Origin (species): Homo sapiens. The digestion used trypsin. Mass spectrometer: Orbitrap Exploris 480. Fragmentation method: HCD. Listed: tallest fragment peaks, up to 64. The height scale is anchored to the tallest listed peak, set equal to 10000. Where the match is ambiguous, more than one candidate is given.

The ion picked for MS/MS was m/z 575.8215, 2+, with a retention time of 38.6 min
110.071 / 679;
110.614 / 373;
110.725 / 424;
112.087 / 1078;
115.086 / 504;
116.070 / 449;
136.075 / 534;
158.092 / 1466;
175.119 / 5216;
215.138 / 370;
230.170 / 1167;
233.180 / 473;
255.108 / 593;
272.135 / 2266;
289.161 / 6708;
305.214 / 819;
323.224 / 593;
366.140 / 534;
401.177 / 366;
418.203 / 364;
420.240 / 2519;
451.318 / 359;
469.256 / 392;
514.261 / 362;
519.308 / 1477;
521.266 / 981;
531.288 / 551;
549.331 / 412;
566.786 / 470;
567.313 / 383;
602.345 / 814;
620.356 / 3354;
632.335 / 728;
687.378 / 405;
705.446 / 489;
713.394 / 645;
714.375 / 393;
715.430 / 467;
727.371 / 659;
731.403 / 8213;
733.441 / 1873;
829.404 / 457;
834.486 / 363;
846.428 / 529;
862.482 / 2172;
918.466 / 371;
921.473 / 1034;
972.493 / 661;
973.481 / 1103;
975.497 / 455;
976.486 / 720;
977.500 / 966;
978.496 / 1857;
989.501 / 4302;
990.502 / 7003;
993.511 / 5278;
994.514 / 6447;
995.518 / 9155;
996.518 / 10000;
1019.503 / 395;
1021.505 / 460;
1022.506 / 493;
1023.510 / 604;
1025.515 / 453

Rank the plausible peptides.
#1 [TMTpro]-DVTLENR (99%)

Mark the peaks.
112.09 (immonium R-NH3), 158.09 (y1-NH3+), 175.12 (y1+), 272.14 (y2-NH3+), 289.16 (y2+), 305.21 (whole tag), 401.18 (y3-NH3+), 418.20 (y3+), 420.24 (b1+), 514.26 (y4-NH3+), 519.31 (b2+), 531.29 (y4+), 567.31 (prec-NH3++), 602.35 (b3-H2O+), 620.36 (b3+), 632.34 (y5+), 705.45 (a4+), 713.39 (y6-H2O+), 714.38 (y6-NH3+), 715.43 (b4-H2O+), 731.40 (y6+), 733.44 (b4+), 834.49 (a5+), 862.48 (b5+)

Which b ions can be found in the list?
b1, b2, b3, b4 and b5.

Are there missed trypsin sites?
No site was missed.

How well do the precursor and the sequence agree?
Calculated m/z 575.8230 implies an error of -2.6 ppm.